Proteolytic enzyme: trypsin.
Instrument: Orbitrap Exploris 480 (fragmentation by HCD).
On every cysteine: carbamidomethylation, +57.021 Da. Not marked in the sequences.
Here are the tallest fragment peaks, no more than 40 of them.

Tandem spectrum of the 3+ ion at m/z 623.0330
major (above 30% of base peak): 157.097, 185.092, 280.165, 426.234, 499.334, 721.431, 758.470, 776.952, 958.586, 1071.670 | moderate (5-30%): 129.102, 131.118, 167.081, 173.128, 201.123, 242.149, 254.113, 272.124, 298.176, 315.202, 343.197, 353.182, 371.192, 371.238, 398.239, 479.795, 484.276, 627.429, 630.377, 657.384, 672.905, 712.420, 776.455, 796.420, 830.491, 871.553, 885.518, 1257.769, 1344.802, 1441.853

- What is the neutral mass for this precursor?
  That works out to 1866.077 Da: (m/z − 1.00728) × 3.

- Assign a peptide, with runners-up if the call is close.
  PSLQPSSVISIMKPVRK [high, 99%]

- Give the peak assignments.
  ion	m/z
y13++	721.43
y8+	958.59
y4+	499.33
b2+	185.09
y6+	758.47
y9+	1071.67
y14-NH3++	776.95
b4+	426.23
a2+	157.10
b3-H2O+	280.17
b2-H2O+	167.08
y5+	627.43
y13+	1441.85
b3+	298.18
y1-H2O+	129.10
y14-H2O++	776.46
y7+	871.55
int(PSSV)	371.19
int(SL-CO)	173.13
int(SL)	201.12
b8+	796.42
int(PSS)	272.12
int(LQ)	242.15
int(PSS-H2O)	254.11
y13-H2O++	712.42
y16++	885.52
a4+	398.24
y12++	672.91
y12+	1344.80
int(PSSVI)	484.28
y11+	1257.77
y8++	479.80